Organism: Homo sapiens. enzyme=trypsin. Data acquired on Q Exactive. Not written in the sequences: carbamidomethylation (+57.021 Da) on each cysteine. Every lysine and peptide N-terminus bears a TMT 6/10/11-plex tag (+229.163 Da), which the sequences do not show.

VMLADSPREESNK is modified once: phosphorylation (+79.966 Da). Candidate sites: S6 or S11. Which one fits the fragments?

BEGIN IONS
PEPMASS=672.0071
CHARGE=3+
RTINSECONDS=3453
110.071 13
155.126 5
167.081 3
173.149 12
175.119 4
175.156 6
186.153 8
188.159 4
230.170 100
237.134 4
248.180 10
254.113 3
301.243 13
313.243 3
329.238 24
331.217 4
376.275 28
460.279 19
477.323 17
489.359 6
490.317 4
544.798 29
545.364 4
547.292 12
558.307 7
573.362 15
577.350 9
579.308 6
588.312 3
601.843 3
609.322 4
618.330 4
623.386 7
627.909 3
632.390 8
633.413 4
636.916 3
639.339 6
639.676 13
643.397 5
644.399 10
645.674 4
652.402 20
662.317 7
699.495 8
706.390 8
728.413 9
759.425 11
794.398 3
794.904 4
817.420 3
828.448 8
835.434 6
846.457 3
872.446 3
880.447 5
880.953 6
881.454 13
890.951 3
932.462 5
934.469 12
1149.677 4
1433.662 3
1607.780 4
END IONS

The modification lies on S6, hence VMLADS[+79.9663]PREESNK. y7++ at 544.798, y3 at 577.350 and y4 at 706.390 can be explained by S6 but not by S11.

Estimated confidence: 99%
Identified fragments: tag ion = 230.170 | a1 = 301.243 | b1 = 329.238 | y1 = 376.275 | b2 = 460.279 | y2 = 490.317 | y7++ = 544.798 | a3 = 545.364 | b3 = 573.362 | y3 = 577.350 | y8-H3PO4++ = 579.308 | b4 = 644.399 | y4 = 706.390 | b5 = 759.425 | y12-H3PO4++ = 794.398 | y12-H3PO4++ isotope = 794.904 | y5-H2O = 817.420 | b6-H3PO4 = 828.448 | y5 = 835.434